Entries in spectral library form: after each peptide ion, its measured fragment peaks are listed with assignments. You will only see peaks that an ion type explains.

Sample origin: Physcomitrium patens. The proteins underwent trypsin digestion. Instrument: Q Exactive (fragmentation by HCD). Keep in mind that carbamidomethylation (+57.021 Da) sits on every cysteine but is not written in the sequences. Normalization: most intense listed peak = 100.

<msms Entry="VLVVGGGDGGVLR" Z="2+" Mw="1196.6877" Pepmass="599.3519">
<mz>171.149 175.119 185.165 199.144 213.160 312.228 443.743 501.312 730.387 787.408 886.478 985.546</mz>
<h>21 9 50 11 100 32 4 19 13 88 60 25</h>
<assignment>"VV-CO internal" "y(1)" "a(2)" "VV internal" "b(2)" "b(3)" "y(10) 2+" "y(5)" "y(8)" "y(9)" "y(10)" "y(11)"</assignment>
</msms>
Estimated probability: 0.99

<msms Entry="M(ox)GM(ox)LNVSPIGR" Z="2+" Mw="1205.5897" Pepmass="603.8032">
<mz>175.120 205.064 288.100 352.098 442.280 529.309 571.803 628.374 742.417 855.506</mz>
<h>40 51 30 44 67 100 34 48 68 45</h>
<assignment>"y(1)" "b(2)" "b(3)-CH4SO" "b(3)" "y(4)" "y(5)" "precursor-CH4SO 2+" "y(6)" "y(7)" "y(8)"</assignment>
</msms>
Estimated probability: 0.99